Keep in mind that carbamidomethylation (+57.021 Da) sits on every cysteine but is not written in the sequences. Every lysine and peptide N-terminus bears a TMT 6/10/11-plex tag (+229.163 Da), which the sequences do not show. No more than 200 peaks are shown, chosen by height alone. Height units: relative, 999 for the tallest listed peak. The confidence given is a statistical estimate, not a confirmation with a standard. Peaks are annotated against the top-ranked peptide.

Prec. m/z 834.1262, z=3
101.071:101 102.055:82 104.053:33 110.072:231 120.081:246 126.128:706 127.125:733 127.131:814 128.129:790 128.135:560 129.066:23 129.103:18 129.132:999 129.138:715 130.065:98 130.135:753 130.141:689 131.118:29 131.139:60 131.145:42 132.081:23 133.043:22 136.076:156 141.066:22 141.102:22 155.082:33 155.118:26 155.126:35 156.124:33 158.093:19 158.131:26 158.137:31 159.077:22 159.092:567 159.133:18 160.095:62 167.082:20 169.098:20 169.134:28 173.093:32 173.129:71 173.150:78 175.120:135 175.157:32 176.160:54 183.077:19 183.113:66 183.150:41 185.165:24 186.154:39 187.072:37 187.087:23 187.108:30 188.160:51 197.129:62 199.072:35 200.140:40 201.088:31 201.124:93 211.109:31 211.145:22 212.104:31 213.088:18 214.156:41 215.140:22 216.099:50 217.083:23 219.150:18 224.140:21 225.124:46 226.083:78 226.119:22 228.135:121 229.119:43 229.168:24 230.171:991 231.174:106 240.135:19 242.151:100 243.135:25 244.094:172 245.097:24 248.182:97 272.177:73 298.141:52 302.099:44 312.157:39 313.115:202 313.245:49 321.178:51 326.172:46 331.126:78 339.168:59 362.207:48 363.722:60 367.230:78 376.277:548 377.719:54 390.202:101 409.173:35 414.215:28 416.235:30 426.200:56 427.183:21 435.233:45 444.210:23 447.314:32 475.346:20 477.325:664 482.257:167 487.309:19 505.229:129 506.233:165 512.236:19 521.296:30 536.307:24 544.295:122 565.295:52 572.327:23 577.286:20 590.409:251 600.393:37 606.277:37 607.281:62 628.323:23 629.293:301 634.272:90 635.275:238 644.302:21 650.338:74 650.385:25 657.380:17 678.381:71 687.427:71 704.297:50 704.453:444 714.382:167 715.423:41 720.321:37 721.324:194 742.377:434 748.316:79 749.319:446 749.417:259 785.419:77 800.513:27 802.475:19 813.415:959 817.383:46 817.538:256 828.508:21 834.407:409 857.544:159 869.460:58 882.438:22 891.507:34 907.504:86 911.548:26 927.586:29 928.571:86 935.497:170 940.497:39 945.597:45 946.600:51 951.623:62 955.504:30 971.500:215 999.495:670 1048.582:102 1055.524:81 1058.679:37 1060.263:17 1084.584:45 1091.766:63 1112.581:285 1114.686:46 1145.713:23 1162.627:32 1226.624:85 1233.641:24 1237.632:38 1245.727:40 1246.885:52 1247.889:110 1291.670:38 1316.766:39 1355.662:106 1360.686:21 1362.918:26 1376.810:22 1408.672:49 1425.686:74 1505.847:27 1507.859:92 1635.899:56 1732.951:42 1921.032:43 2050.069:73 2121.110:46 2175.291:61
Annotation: 376.277 y1+ +K; 477.325 y2+ +T; 590.409 y3+ +L; 704.453 y4+ +N; 817.538 y5+ +L; 945.597 y6+ +Q; 1058.679 y7+ +L; 1145.713 y8+ +S; 367.230 b1+ +H; 482.257 b2+ +D; 629.293 b3+ +M[+15.9949]; 742.377 b4+ +L; 813.415 b5+ +A; 999.495 b6+ +W; 1112.581 b7+ +I; 1226.624 b8+ +N; 1355.662 b9+ +E; 687.427 y4-NH3+; 800.513 y5-NH3+; 927.586 y6-H2O+; 928.571 y6-NH3+; 565.295 b3-CH4SO+; 678.381 b4-CH4SO+; 749.417 b5-CH4SO+; 935.497 b6-CH4SO+; 1048.582 b7-CH4SO+; 1162.627 b8-CH4SO+; 1291.670 b9-CH4SO+; 714.382 a4+; 785.419 a5+; 971.500 a6+; 1084.584 a7+; 173.129 internal SL-CO; 183.113 internal SL-H2O; 197.129 internal LT-H2O; 199.072 internal ES-H2O; 200.140 internal IN-CO; 201.124 internal SL; 214.156 internal LQ-CO; 215.140 internal LT; 216.099 internal NE-CO; 217.083 internal ES; 226.083 internal NE-H2O; 228.135 internal IN; 242.151 internal LQ; 244.094 internal NE; 313.115 internal NES-H2O; 331.126 internal NES; 414.215 internal WIN; 444.210 internal INES; 101.071 immonium Q; 102.055 immonium E; 104.053 immonium M; 110.072 immonium H; 159.092 immonium W; 230.171 tag ion; 126.128 reporter ion; 127.125 reporter ion; 127.131 reporter ion; 128.129 reporter ion; 128.135 reporter ion; 129.132 reporter ion; 129.138 reporter ion; 130.135 reporter ion; 130.141 reporter ion; 131.139 reporter ion; 131.145 reporter ion; 160.095 immonium W iso1; 231.174 tag ion iso1; 245.097 internal NE iso1; 946.600 y6+ iso1
Top hit: HDM[+15.9949]LAWINESLQLNLTK [almost certain]
Calculated mass: 2499.3561 Da; Precursor mass error: +0.3 ppm; Share of listed intensity explained: 71%; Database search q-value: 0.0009; Protein match: Microtubule-associated protein RP/EB family member 1 (MAPRE1, Q15691); Position in protein: 18-34; Protein's organism: Homo sapiens; Residues the ladder does not order: none

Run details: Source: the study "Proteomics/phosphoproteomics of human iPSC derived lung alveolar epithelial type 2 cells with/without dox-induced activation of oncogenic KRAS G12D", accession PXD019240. The sample originates from Homo sapiens. Conditions of this sample: strain: iPSC line with NKX2-1 GFP and SFTPC tdTomato reporters; material: iPSC-derived alveolar epithelial type 2 cells; genotype: doxycycline-inducible KRAS G12D in AAVS1; extract: whole proteome; tmt mix: doxycycline vs vehicle. Digested with trypsin. Instrument for these spectra: Q Exactive HF-X. These are deconvoluted peaks, so an ion of higher charge, the precursor included, can appear at its 1+ m/z.